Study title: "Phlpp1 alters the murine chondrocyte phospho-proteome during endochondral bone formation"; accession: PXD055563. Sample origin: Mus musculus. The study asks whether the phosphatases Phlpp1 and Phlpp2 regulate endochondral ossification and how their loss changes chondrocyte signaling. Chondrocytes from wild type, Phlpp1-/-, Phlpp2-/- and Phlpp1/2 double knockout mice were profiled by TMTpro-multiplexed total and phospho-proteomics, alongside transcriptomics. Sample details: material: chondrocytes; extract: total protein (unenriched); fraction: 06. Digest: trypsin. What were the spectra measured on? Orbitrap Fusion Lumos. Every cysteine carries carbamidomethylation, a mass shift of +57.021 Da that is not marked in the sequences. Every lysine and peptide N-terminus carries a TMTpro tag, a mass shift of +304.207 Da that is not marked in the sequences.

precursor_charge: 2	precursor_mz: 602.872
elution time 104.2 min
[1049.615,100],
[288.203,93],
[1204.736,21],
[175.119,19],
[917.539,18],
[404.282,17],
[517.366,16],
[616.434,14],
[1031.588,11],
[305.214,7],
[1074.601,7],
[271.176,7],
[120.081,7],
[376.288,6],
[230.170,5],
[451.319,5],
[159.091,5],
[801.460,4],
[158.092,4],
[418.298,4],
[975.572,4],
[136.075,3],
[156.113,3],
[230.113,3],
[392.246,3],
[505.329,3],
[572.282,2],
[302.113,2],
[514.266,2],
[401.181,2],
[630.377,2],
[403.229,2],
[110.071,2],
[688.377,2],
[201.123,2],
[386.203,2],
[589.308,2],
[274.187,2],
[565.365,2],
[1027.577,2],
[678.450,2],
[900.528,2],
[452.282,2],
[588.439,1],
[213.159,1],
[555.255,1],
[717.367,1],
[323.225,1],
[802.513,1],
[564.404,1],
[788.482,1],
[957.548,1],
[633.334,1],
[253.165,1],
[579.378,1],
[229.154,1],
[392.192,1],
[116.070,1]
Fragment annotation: {"175.119": "y1 +R", "288.203": "y2 +L", "403.229": "y3 +D", "589.308": "y4 +W", "688.377": "y5 +V", "801.460": "y6 +L", "404.282": "b1 +V", "517.366": "b2 +L", "616.434": "b3 +V", "802.513": "b4 +W", "917.539": "b5 +D", "158.092": "y1-NH3", "271.176": "y2-NH3", "386.203": "y3-NH3", "572.282": "y4-NH3", "376.288": "a1", "588.439": "a3", "1204.736": "precursor", "213.159": "int LV", "302.113": "int WD", "401.181": "int VWD", "514.266": "int LVWD", "159.091": "imm W", "305.214": "tag ion"}
Rank 1: VLVWDLR [0.99]
Modifications: only the fixed ones
Cleavages seen: 6 of 6
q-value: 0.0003
Protein match: Mitotic checkpoint protein BUB3 (Bub3, Q9WVA3)
Residues: 159-165
Organism: Mus musculus
Neutral mass: 1203.729 Da
Stretches of unproven order: none